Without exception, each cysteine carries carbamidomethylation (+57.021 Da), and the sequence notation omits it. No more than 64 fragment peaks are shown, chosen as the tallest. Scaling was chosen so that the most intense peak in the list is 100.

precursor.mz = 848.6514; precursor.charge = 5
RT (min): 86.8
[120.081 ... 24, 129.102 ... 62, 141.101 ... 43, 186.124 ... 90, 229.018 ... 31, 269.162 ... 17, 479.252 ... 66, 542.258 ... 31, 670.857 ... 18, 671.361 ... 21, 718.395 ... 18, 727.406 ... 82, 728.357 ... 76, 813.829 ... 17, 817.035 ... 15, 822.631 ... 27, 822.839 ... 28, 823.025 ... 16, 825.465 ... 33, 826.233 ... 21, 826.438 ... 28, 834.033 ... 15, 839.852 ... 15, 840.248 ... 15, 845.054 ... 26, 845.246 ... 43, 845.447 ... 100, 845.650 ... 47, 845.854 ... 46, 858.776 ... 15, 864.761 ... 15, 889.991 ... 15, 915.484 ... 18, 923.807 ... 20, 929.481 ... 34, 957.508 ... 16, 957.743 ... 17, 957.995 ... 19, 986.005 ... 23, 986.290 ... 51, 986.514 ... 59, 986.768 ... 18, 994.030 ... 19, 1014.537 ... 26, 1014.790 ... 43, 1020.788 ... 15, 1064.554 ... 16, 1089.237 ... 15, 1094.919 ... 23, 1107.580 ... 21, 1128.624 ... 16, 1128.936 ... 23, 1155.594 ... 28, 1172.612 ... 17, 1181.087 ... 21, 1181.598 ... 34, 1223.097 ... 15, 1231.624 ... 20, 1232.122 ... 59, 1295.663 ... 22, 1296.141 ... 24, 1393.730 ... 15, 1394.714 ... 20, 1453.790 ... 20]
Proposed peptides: no reliable match
Observed mass: 4238.221 Da

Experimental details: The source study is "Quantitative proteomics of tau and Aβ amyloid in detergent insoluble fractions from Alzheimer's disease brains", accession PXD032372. The sample was sourced from Homo sapiens. Sample details: material: frontal cortex; clinical group: Alzheimer's disease. enzyme=Lys-N. Instrument: Orbitrap Eclipse; fragmentation: HCD.